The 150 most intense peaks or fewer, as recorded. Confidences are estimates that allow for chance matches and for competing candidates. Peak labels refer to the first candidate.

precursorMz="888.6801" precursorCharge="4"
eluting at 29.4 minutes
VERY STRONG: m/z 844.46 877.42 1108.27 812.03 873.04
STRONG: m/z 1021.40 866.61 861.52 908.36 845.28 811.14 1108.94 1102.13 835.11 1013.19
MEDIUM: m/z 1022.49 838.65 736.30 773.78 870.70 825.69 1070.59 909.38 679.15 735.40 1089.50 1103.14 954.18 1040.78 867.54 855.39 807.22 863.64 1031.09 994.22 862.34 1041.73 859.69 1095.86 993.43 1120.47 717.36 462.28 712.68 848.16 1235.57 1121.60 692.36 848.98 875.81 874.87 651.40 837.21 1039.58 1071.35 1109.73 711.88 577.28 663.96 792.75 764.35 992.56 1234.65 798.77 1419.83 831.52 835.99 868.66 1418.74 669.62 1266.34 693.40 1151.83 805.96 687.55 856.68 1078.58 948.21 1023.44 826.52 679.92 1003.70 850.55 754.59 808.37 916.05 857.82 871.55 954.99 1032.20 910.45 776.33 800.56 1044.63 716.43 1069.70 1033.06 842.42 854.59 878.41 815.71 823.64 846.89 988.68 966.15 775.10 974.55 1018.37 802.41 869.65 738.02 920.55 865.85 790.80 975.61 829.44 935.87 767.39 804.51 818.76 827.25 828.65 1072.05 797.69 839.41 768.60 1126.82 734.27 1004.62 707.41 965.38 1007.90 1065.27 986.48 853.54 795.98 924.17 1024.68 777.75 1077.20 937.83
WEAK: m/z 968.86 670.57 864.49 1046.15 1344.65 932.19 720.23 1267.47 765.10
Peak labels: 462.28 is y_4, 577.28 is y_5, 692.36 is y_6, 807.22 is y_7, 908.36 is y_8, 1021.40 is y_9, 1120.47 is y_10, 1234.65 is y_11, 1418.74 is y_13, 1108.27 is y_30^3, 877.42 is b_16^2, 1266.34 is b_23^2, 844.46 is b_23^3, 992.56 is y_18^2 or b_27^3, 808.37 is y_7 13C, 909.38 is y_8 13C, 1022.49 is y_9 13C, 1121.60 is y_10 13C, 1419.83 is y_13 13C
Likeliest peptide: TKLDDIELDDNAKPANSH[Carbamidomethyl]VALNVITDDDGTER
Assignment confidence: moderate, 65%
Other candidates: anything else - very low, 35%
Measured neutral mass: 3550.691 Da

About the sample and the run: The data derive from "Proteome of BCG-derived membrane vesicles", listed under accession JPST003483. This sample is of Mycobacterium tuberculosis variant bovis BCG origin. The proteomes of membrane vesicles (extracellular vesicles) from Mycobacterium bovis BCG were compared between two culture conditions: static culture in Sauton's medium, used for vaccine production, and planktonic culture in Mueller-Hinton II broth. Two samples came from each condition. Sample conditions: strain: BCG; material: membrane vesicles; extract: SDS-PAGE in-gel tryptic digest. The digesting enzyme was trypsin. What were the spectra measured on? LTQ Orbitrap Velos Pro. Expect fragment mass errors of up to 0.5 m/z.